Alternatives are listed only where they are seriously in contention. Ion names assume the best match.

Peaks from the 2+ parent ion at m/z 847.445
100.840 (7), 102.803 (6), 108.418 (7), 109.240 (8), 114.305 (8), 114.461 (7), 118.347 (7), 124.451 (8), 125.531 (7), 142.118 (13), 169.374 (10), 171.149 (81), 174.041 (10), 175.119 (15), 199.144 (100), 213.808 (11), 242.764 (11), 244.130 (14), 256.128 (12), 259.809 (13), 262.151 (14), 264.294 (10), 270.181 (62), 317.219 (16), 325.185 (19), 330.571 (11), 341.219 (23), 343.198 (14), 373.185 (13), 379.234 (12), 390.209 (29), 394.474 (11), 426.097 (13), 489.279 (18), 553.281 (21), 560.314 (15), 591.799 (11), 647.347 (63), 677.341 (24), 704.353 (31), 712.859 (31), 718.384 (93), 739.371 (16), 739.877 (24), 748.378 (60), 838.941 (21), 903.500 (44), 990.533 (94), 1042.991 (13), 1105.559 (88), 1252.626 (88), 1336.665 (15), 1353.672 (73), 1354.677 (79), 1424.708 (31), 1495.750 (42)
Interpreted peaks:
175.119: y1
262.151: y2
390.209: y3
489.279: y4
560.314: y5
647.347: y6
718.384: y7
903.500: y8
990.533: y9
1105.559: y10
553.281: y10²⁺
1252.626: y11
1353.672: y12
677.341: y12²⁺
1424.708: y13
712.859: y13²⁺
1495.750: y14
748.378: y14²⁺
199.144: b2
270.181: b3
341.219: b4
373.185: y3-NH3
739.371: y14-H2O²⁺
171.149: a2
838.941: precursor-NH3²⁺
244.130: AAT internal
343.198: VAAT internal
739.877: y14-H2O²⁺ iso1
1354.677: y12 iso1
Leading candidate: VVAATFDSK[+57.0215]ASAVQSR (prob. 0.90)
PTMs: carbamidomethylation on K9
Chemical formula: C72H120N22O25
Explained intensity: 81%
Backbone bonds with an ion: 14 of 15
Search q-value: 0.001
Observed mass: 1692.875 Da
Order not fixed by the main ion series: none

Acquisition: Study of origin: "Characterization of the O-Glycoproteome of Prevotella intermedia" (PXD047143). Species of origin: Prevotella intermedia ATCC 25611 = DSM 20706. Sample details: strain: ATCC 25611. The peptides come from proteins digested with trypsin. The instrument was Orbitrap Fusion Lumos.